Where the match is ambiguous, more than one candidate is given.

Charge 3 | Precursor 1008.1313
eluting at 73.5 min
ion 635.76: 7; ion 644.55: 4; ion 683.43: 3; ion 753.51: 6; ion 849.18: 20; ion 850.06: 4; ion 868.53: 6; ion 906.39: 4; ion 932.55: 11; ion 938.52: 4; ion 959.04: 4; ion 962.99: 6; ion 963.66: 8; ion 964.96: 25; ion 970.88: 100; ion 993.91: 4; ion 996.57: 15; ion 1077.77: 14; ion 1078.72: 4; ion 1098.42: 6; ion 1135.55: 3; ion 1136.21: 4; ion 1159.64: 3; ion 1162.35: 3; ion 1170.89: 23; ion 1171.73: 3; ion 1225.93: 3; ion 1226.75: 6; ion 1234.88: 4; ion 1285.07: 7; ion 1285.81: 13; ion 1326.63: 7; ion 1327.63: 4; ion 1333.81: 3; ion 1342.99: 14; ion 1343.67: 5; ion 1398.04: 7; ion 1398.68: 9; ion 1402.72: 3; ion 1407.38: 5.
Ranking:
  IPQDTQWNDIDYMDQYKDFTIGTSK: very high
Chemical formula: C134H196N32O46S
Monoisotopic mass: 3021.3702 Da
Intensity explained: 67%
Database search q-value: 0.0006
From protein: Lysosomal alpha-glucosidase (CGI_10009967, K1PC20)
Location: 242-266
Observed mass: 3021.372 Da
Peak identities:
* 753.51 = y7
* 996.57 = y9
* 1159.64 = y10
* 644.55 = y11^2
* 1402.72 = y12
* 849.18 = y14^2
* 906.39 = y15^2
* 962.99 = y16^2
* 1077.77 = y18^2
* 1170.89 = y19^2
* 1234.88 = y20^2
* 1285.07 = y21^2
* 1342.99 = y22^2
* 970.88 = y24^3
* 683.43 = b6
* 1098.42 = b9
* 1326.63 = b11
* 932.55 = b15^2
* 1135.55 = b18^2
* 1327.63 = b11 iso1

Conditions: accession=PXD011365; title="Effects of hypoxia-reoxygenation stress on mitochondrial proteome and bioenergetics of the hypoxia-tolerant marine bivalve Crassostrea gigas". Species sampled: Magallana gigas. Conditions of this sample: material: gill mitochondria. Peptides were generated by digestion with trypsin. Fragmentation technique: CID. Fragment masses are of low resolution, good to about 0.5 m/z.